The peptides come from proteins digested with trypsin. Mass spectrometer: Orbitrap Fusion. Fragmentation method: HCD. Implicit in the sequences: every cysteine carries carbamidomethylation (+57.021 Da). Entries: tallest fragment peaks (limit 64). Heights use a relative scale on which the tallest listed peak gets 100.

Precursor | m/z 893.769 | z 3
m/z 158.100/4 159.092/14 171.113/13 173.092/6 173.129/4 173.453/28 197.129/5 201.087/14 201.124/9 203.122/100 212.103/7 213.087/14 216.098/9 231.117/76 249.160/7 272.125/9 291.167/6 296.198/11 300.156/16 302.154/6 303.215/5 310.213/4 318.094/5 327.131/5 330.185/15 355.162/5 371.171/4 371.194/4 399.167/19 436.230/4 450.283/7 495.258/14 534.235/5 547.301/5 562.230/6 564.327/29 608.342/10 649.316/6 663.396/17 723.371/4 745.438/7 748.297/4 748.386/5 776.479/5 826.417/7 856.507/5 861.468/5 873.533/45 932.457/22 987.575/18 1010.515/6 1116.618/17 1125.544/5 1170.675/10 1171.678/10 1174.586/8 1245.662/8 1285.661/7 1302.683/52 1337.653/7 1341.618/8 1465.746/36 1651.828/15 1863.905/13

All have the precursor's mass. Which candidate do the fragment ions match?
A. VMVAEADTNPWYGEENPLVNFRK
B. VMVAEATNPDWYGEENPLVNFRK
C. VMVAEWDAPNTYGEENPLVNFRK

Result: B, VMVAEATNPDWYGEENPLVNFRK.

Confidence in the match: confident
Labelled peaks: 159.09 (imm W), 171.11 (internal-VA), 173.09 (internal-AT), 201.09 (internal-AE), 203.12 (a2), 212.10 (internal-NP), 213.09 (internal-PD), 216.10 (internal-TN), 231.12 (b2), 272.13 (internal-AEA), 300.16 (internal-VAE), 302.15 (internal-MVA), 303.22 (y2), 310.21 (internal-PLV), 327.13 (internal-NPD), 330.19 (b3), 371.19 (internal-VAEA), 399.17 (internal-PDW), 450.28 (y3), 547.30 (y4-NH3), 562.23 (internal-PDWY), 564.33 (y4), 663.40 (y5), 748.30 (internal-PDWYGE), 776.48 (y6), 826.42 (y13(2+)), 856.51 (y7-NH3), 873.53 (y7), 932.46 (y15(2+)), 987.58 (y8), 1116.62 (y9), 1245.66 (y10), 1285.66 (y11-NH3), 1302.68 (y11), 1465.75 (y12), 1651.83 (y13), 1863.91 (y15)
Another precursor seems to contribute: ISLMSEDSSLDIGFGSK (2+, m/z 893.43): 201.12 (b2), 291.17 (y3), 495.26 (y5), 608.34 (y6), 723.37 (y7), 1010.52 (y10), 1125.54 (y11), 1341.62 (y13)